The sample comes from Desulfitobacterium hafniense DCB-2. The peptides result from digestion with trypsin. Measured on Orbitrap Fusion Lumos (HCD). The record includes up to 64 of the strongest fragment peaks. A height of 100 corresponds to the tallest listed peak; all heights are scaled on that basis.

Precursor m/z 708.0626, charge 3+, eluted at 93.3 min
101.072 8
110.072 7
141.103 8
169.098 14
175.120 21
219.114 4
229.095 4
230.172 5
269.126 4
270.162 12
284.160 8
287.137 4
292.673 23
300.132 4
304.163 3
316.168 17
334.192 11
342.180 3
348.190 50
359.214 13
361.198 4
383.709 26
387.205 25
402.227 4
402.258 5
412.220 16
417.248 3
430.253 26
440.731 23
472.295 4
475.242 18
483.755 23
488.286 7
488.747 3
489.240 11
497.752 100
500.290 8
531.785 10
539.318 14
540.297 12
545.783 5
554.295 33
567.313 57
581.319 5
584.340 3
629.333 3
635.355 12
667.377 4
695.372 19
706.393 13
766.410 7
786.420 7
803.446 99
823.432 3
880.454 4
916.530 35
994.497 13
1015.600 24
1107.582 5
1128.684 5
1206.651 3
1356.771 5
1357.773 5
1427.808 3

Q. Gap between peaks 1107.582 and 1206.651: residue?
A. Peak-to-peak difference 99.069; matches valine (V), residue mass 99.068.

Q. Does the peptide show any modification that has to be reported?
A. Yes, a TMT 6/10/11-plex tag on the N-terminus.

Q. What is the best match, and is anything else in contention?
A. [+229.1629]-EAHQAGGNLVIPAFAIER [99%]

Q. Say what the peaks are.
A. 101.072 (imm. Q), 110.072 (imm. H), 141.103 (int(PA-CO)), 169.098 (int(PA)), 175.120 (y1), 219.114 (int(AF)), 229.095 (int(GGN)), 230.172 (cleaved tag), 284.160 (b3 2+), 287.137 (y2-NH3), 300.132 (int(AGGN)), 304.163 (y2), 316.168 (int(PAF)), 342.180 (int(GGNL)), 348.190 (b4 2+), 359.214 (b1), 383.709 (b5 2+), 387.205 (int(PAFA)), 402.227 (y7 2+), 402.258 (a2), 412.220 (b6 2+), 417.248 (y3), 430.253 (b2), 440.731 (b7 2+), 488.286 (y4), 488.747 (b8-H2O 2+), 489.240 (b8-NH3 2+), 497.752 (b8 2+), 500.290 (int(PAFAI)), 539.318 (a3), 545.783 (b9-NH3 2+), 554.295 (b9 2+), 567.313 (b3), 629.333 (int(PAFAIE)), 635.355 (y5), 667.377 (a4), 695.372 (b4), 706.393 (y6), 766.410 (b5), 786.420 (y7-NH3), 803.446 (y7), 823.432 (b6), 880.454 (b7), 916.530 (y8), 994.497 (b8), 1015.600 (y9), 1107.582 (b9), 1128.684 (y10), 1206.651 (b10), 1356.771 (y13), 1357.773 (y13 iso1), 1427.808 (y14)

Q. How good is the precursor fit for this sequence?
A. The calculated m/z comes out at 708.0584, for an error of +5.9 ppm.